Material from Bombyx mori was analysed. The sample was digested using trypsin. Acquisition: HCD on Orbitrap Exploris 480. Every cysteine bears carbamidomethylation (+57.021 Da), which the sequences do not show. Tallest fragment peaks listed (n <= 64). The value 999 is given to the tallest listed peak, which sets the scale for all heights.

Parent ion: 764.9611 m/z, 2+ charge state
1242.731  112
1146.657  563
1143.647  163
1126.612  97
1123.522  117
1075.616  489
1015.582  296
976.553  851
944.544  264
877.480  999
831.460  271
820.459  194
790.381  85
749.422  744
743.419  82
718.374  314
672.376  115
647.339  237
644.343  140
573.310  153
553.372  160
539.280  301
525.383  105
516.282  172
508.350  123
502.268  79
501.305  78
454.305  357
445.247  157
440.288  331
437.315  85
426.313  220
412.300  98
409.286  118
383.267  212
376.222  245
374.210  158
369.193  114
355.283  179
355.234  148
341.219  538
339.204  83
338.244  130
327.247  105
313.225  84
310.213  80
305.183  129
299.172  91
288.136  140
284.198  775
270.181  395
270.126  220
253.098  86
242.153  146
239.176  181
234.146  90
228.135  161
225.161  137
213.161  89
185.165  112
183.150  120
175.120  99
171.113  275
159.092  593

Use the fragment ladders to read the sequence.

Precursor record: m/z 764.9611 | charge 2+ | neutral mass 1527.908 Da.

Series: y; read from: C-terminus; start: water plus a proton (19.018):
y2 234.146: +215.128 = a gap consistent with K + S
y3 305.183: +71.037 = A
y4 376.222: +71.039 = A
y5 539.280: +163.058 = Y
y7 749.422: +210.142 = a gap consistent with L/I + P
y8 820.459: +71.037 = A
y9 877.480: +57.021 = G
y10 976.553: +99.073 = V
y11 1075.616: +99.063 = V
y12 1146.657: +71.041 = A
Last y ion to MH+: 382.26 = an unresolved gap

b ladder (N-terminus first), start = proton (1.007):
b2 171.113: +170.106 = a gap consistent with A + V, or G + L/I
b3 284.198: +113.085 = L/I
b4 383.267: +99.069 = V
b5 454.305: +71.038 = A
b6 553.372: +99.067 = V

Result: <170.106>LVAVVGA<210.142>YAA<215.128>, incomplete where a mass is shown. L stands for leucine or isoleucine, which have the same mass.

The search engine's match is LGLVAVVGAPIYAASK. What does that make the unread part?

LG weighs 170.106, for the gap of 170.106.
PI weighs 210.137, for the gap of 210.142.
SK weighs 215.127, for the gap of 215.128.
Whole peptide: calculated 1527.902 Da, measured 1527.908.

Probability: 99%
Identified fragments: 171.113 b2, 185.165 int LV-CO, 213.161 int LV, 228.135 int VGA, 234.146 y2, 270.181 int GLV, 284.198 b3, 305.183 y3, 339.204 int GAPI, 341.219 int GLVA, 374.210 int PIY, 376.222 y4, 383.267 b4, 445.247 int APIY, 454.305 b5, 516.282 int PIYAA, 539.280 y5, 553.372 b6, 749.422 y7, 820.459 y8, 877.480 y9, 976.553 y10, 1075.616 y11, 1146.657 y12
Probably mixed in: WTVQALLAGSDQIK, 2+, precursor 765.42. Ions: 288.136 b2, 647.339 y6, 718.374 y7, 831.460 y8, 944.544 y9, 1015.582 y10, 1143.647 y11